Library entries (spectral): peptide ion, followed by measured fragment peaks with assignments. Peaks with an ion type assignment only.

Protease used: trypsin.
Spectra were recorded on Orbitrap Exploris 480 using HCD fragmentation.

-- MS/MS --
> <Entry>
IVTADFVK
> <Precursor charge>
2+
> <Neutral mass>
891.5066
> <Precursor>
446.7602
ProductMz,Abund,label
120.081,197,imm(F)
129.102,91,y1-18
130.086,38,y1-17
147.113,132,y1
173.092,49,internal TA
185.165,1000,a2
213.160,233,b2
235.107,44,internal DF-28
246.181,141,y2
247.143,36,internal FV
263.103,63,internal DF
288.119,324,internal TAD
334.139,39,internal ADF
387.186,26,internal VTAD
393.250,152,y3
433.206,26,internal ADFV
435.187,207,internal TADF
508.278,95,y4
579.313,110,y5
680.361,885,y6
761.422,62,y7-18
779.431,225,y7
Estimated probability: 0.99

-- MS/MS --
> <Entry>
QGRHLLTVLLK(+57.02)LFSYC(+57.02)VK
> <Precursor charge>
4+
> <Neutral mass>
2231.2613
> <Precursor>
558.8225
ProductMz,Abund,label
120.081,226,imm(F)
129.102,272,y1-18
133.043,293,imm(C(cam))
147.113,404,y1
173.129,296,internal TV-28
201.123,353,internal TV
246.182,221,y2
296.670,385,b5^2+
314.208,213,internal LTV
353.212,246,b6^2+
403.735,295,b7^2+
444.264,213,b8-18^2+
444.762,232,b8-18^2+ iso1
453.269,261,b8^2+
462.222,512,b4-17
479.248,769,b4
500.807,235,b9-18^2+
501.304,299,b9-17^2+
509.812,287,b9^2+
551.291,236,y8^2+
554.570,270,parent-17^4+
554.819,317,parent-17^4+ iso1
569.278,236,y4
575.308,401,b5-17
592.331,365,b5
656.307,627,y5
664.375,350,y10^2+
764.433,270,y12^2+
803.374,1000,y6
916.460,847,y7
1101.577,294,y8
Estimated probability: 0.90

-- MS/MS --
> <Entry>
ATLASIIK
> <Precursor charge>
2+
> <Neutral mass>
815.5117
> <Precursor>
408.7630
ProductMz,Abund,label
129.102,134,y1-18
130.086,122,y1-17
145.097,721,a2
147.113,279,y1
155.081,102,b2-18
157.134,85,internal LA-28
173.092,447,b2
185.128,105,internal LA
187.144,361,internal TL-28
197.128,94,internal TL-18
201.124,49,internal SI
215.139,95,internal TL
242.187,39,y2-18
254.150,308,internal LAS-18
260.197,453,y2
268.165,118,b3-18
272.160,311,internal LAS
286.177,43,b3
314.207,31,y6-17^2+
373.209,38,internal TLAS
373.281,101,y3
385.244,211,internal LASI
399.758,34,parent-18^2+
460.312,314,y4
513.340,61,y5-18
531.350,1000,y5
626.423,32,y6-18
644.434,842,y6
727.471,33,y7-18
745.483,161,y7
Estimated probability: 0.99

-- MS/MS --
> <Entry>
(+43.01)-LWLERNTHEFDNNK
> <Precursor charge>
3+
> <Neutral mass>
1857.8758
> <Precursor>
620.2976
ProductMz,Abund,label
129.102,1000,a1
130.086,123,y1-17
147.113,166,y1
157.097,141,b1
159.092,641,imm(W)
272.176,92,internal WL-28
300.171,124,internal WL
343.177,95,b2
375.198,185,y3
547.279,57,b8^2+
568.270,61,y13^3+
603.290,63,b9-17^2+
611.803,85,b9^2+
614.626,101,parent-17^3+
614.957,146,parent-17^3+ iso1
637.296,159,y5
702.317,136,y11^2+
742.851,104,b11^2+
750.350,93,y12-17^2+
758.860,281,y12^2+
766.336,199,y6
843.394,199,y13-17^2+
851.901,227,y13^2+
956.496,119,b7
Estimated probability: 0.90